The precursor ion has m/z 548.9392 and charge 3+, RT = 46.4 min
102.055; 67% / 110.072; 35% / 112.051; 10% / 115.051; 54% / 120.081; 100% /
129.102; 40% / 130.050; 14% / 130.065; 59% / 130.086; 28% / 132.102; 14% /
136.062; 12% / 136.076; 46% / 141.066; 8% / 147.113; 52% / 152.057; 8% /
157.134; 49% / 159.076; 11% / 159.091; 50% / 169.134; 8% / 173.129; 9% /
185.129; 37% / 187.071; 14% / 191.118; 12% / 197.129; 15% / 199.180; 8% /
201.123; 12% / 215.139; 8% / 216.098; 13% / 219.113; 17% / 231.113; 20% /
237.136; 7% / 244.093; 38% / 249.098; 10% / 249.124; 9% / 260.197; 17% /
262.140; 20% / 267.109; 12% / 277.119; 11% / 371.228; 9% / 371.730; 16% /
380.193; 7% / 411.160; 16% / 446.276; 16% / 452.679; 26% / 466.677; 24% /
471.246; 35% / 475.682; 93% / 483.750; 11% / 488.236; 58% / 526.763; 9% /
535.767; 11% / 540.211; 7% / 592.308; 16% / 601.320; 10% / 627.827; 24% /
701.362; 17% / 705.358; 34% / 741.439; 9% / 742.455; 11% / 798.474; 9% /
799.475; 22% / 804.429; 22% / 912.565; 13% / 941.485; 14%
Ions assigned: {"y1": 147.113, "y2": 260.197, "y3": 446.276, "y6": 705.358, "y7": 804.429, "y8": 941.485, "y8^2+": 471.246, "y9^2+": 535.767, "y10^2+": 592.308, "y11^2+": 627.827, "y12^2+": 701.362, "b2": 115.051, "b3": 244.093, "y1-H2O": 129.102, "y1-NH3": 130.086, "y9-H2O^2+": 526.763, "a3": 216.098, "int LEH": 380.193, "E immonium": 102.055, "H immonium": 110.072, "F immonium": 120.081, "W immonium": 159.091}
First choice: GGEFALEHVSGDWLK
Estimated confidence: very strong
Molecular formula: C75H109N19O23 | Mass error: +0.8 ppm | Explained intensity: 47% | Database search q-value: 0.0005 | Protein: Mitochondrial protein import protein MAS5 (YDJ1, P25491) | Organism: Saccharomyces cerevisiae | Peptide ends: one end was not made by the enzyme

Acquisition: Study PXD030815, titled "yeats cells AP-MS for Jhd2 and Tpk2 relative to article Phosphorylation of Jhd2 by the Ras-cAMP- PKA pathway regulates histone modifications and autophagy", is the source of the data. organism=Saccharomyces cerevisiae. Digested with trypsin. Tandem mass spectra were obtained on Q Exactive HF by means of HCD fragmentation.